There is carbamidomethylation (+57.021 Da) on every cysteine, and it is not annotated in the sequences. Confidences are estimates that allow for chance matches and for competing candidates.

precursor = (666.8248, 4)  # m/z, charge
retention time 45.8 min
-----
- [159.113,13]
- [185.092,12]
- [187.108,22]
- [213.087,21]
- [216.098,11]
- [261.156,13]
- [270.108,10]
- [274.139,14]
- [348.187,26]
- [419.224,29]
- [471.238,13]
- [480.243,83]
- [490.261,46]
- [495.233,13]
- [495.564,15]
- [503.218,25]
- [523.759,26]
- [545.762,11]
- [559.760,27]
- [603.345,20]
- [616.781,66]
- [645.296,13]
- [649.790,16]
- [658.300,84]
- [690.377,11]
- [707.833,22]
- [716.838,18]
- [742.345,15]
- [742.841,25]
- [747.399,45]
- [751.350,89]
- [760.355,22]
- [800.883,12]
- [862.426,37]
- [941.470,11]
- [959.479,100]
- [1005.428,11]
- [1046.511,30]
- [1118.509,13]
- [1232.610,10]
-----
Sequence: TNHHGHTGYINTVSVSPDGSLAASGGK (prob. 99%)
Molecular formula: C112H174N36O40
Theoretical neutral mass: 2663.2688 Da
Matched intensity: 89%
Backbone bonds with an ion: 16 of 26
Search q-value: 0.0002
From protein: G protein beta subunit-like protein (A0A0F7SLI5)
Observed mass: 2663.270 Da
Residues the ladder does not order: T1-N2, H3-Y9, T12-V13, G25-K27
Fragment assignments:
mz,ion
185.092,internal SP
187.108,y2-NH3+
213.087,internal PD
216.098,b2+
261.156,y3+
270.108,internal PDG
274.139,internal SVS
348.187,y4+
419.224,y5+
471.238,y11-H2O++
480.243,y11++
490.261,y6+
503.218,b9++
523.759,y12++
559.760,b10++
603.345,y7+
616.781,b11++
658.300,b12-H2O++
690.377,y8+
707.833,b13-H2O++
716.838,b13++
747.399,y9+
751.350,b14-H2O++
760.355,b14++
800.883,b15-H2O++
862.426,y10+
941.470,y11-H2O+
959.479,y11+
1005.428,b9+
1046.511,y12+
1118.509,b10+
1232.610,y14+

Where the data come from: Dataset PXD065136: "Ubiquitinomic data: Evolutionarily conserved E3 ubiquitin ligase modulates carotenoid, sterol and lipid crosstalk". Sample species: Phaffia rhodozyma. The sample: strain: CBS 6938; material: cells; time: 12 h culture; extract: K-ε-GG ubiquitin remnant peptide enrichment. The peptides result from digestion with trypsin. Fragmentation by HCD; spectra measured on Q Exactive HF-X.